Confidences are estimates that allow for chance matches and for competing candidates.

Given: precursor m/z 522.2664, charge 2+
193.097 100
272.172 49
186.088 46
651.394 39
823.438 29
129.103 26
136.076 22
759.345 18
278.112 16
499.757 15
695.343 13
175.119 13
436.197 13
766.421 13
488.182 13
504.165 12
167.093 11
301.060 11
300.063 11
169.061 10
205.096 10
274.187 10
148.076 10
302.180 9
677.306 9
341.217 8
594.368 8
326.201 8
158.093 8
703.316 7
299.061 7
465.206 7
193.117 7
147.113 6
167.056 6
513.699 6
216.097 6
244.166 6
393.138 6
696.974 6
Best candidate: (+57.02)-YGDGPRPPK
Confidence in the match: leaning
Other possibilities: none in contention
Fragment matches:
147.113: y1
244.166: y2
341.217: y3
594.368: y5
651.394: y6
326.201: y6^2
766.421: y7
823.438: y8
278.112: b2
393.138: b3
703.316: b6
129.103: y1-H2O
193.097: a1
136.076: Y immonium

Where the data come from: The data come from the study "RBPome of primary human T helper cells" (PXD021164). The biological material was derived from Homo sapiens. The study maps RNA-binding proteins (the RBPome) of primary T helper cells by UV crosslinking followed by oligo-dT RNA interactome capture and orthogonal organic phase separation. This human RNA interactome capture subset compares UV-crosslinked with non-crosslinked CD4+ T cell blasts cultured under TH0 conditions from separate donors, plus one induced regulatory T cell sample. The sample: material: CD4+ T helper cells (TH0 culture); treatment: UV crosslinking; extract: oligo-dT RNA interactome capture eluate, RNase treated. Protein cleavage by trypsin. Measured on Q Exactive HF (HCD).